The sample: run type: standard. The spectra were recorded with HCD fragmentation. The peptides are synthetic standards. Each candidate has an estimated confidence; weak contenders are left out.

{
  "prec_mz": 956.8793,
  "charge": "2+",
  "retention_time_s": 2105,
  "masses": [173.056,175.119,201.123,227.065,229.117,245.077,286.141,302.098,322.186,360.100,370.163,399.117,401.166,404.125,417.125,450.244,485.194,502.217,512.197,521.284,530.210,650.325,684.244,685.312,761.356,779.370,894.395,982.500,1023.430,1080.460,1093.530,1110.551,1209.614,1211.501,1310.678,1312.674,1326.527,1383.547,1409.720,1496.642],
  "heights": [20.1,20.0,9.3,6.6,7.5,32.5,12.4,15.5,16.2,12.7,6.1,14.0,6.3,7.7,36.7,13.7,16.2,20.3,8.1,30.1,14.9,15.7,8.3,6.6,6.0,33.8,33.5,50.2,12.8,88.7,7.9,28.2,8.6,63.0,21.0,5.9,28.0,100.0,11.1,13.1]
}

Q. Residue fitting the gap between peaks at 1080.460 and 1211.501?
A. Gap 131.041: methionine (M), residue mass 131.040.

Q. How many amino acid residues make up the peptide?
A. The peptide has 17 residues.

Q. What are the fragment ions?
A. y1 at 175.119, y2 at 322.186, y3 at 450.244, y4 at 521.284, y5 at 650.325, y6 at 779.370, y7 at 894.395, y8 at 1023.430, y9 at 1080.460, y10 at 1211.501, y11 at 1326.527, y12 at 1383.547, y13 at 1496.642, b2 at 173.056, b3 at 302.098, b4 at 417.125, b5 at 530.210, y6-H2O at 761.356, b4-H2O at 399.117, b5-H2O at 512.197, b7-H2O at 684.244, a5 at 502.217, internal DL-CO at 201.123, internal DE-H2O at 227.065, internal DL at 229.117, internal DE at 245.077, internal DLG at 286.141, internal DLGD at 401.166

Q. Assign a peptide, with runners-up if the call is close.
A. GDEDLGDMGEDEEAQFR
Probability: 0.99